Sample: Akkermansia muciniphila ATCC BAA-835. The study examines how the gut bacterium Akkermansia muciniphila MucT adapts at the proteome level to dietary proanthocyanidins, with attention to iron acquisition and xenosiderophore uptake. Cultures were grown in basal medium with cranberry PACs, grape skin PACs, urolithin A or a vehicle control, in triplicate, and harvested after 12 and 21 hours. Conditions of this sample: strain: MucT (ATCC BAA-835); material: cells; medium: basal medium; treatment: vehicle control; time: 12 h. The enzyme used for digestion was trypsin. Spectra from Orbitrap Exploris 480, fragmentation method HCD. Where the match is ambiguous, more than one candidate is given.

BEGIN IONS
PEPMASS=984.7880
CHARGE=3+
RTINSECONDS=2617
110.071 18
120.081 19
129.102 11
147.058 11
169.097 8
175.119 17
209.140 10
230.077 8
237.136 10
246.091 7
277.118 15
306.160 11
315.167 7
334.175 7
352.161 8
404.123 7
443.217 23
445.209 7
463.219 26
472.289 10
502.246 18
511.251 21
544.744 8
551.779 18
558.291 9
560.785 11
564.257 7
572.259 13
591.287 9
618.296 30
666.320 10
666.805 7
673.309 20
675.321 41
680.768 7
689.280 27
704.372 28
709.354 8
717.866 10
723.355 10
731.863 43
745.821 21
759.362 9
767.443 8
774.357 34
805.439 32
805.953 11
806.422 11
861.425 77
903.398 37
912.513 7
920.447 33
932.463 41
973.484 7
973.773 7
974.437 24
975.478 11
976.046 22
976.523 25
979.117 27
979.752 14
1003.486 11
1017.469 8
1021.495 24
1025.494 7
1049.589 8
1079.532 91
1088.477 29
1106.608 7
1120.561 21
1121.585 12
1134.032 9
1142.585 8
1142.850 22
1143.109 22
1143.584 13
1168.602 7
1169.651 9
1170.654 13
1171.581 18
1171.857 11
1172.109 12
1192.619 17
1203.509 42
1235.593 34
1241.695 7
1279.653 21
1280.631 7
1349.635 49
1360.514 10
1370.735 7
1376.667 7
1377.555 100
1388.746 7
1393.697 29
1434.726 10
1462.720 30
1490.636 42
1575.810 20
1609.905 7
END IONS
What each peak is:
1377.555: y11
1349.635: b12
731.863: b13^2+
1203.509: y10
1490.636: y12
675.321: b12^2+
903.398: y7
1235.593: b11
774.357: y6
920.447: b8
618.296: b11^2+
1462.720: b13
1088.477: y9
704.372: b6
689.280: y11^2+
979.117: parent-17^3+
974.437: y8
1021.495: b9
443.217: y3
1120.561: b10
511.251: b9^2+
745.821: y12^2+
1575.810: b14
673.309: y5
120.081: imm F
502.246: b9-18^2+
110.071: imm H
551.779: b10-18^2+
175.119: y1
572.259: y4
1003.486: b9-18
560.785: b10^2+
306.160: y2
666.320: b12-18^2+
1434.726: a13
723.355: b13-17^2+
1360.514: y11-17
591.287: b5
544.744: y9^2+
230.077: internal-DN
666.805: b12-17^2+
404.123: internal-C(pam)DN
680.768: y11-17^2+
Interpretation: TARDFLTDTVDNIIC(pam)DNAETTEHMR
Match confidence: highly likely
Theoretical neutral mass: 2951.3389 Da; Bonds covered: 19 of 24; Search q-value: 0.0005